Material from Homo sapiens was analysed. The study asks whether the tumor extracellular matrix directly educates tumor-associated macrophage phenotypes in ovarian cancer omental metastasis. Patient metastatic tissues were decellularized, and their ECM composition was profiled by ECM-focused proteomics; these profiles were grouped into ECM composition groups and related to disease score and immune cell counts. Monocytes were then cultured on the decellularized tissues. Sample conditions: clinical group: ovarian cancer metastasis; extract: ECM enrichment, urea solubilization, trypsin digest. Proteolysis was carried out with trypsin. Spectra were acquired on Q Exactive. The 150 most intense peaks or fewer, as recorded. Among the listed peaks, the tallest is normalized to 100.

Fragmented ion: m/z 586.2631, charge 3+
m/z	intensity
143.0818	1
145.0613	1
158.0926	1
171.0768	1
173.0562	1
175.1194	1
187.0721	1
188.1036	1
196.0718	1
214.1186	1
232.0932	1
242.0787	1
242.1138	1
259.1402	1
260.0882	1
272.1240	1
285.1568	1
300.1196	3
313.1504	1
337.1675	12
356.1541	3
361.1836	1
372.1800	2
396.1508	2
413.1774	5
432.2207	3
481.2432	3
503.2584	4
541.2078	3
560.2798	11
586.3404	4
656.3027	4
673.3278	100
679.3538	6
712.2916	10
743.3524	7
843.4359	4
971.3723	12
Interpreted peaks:
y1 +R: 175.1194
y3 +GE: 361.1836
y4 +A: 432.2207
y5 +A: 503.2584
y6 +G: 560.2798
y7 +P[Oxidation]: 673.3278
y7^2: 337.1675
y9 +GL: 843.4359
b2 +DG: 173.0562
b3 +S: 260.0882
b11: 971.3723
y1-NH3: 158.0926
y7-NH3: 656.3027
b3-H2O: 242.0787
a2: 145.0613
a3: 232.0932
internal-AA: 143.0818
internal-P[Oxidation]G: 171.0768
internal-GE: 187.0721
internal-P[Oxidation]GA: 242.1138
internal-NGL: 285.1568
internal-P[Oxidation]GE: 300.1196
internal-P[Oxidation]GAA: 313.1504
internal-P[Oxidation]GAN: 356.1541
internal-P[Oxidation]GANG: 413.1774
Peptide call: DGSP[Oxidation]GEP[Oxidation]GANGLP[Oxidation]GAAGER 30%
Precursor neutral mass: 1755.767 Da